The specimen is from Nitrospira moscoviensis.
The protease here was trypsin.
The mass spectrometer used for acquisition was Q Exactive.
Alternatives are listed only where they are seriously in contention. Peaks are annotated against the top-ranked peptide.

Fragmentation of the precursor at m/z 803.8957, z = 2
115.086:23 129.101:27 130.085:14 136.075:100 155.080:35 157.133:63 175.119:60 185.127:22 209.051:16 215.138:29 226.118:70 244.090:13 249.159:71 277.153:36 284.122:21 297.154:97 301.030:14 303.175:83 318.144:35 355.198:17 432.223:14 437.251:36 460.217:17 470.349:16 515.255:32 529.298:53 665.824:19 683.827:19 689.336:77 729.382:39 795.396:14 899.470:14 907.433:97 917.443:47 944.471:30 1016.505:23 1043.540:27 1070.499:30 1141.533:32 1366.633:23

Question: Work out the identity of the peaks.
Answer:
  136.08 immonium Y
  175.12 y1
  249.16 a2
  277.15 b2
  437.25 y3
  665.82 y11^2+
  689.34 y5
  795.40 precursor-17^2+
  917.44 y7
  1016.51 y8

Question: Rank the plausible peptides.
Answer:
* LYANEVLDHDYVR: 99%

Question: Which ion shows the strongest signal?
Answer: The peak at m/z 136.075 is the ion immonium Y, which here means the immonium ion of tyrosine.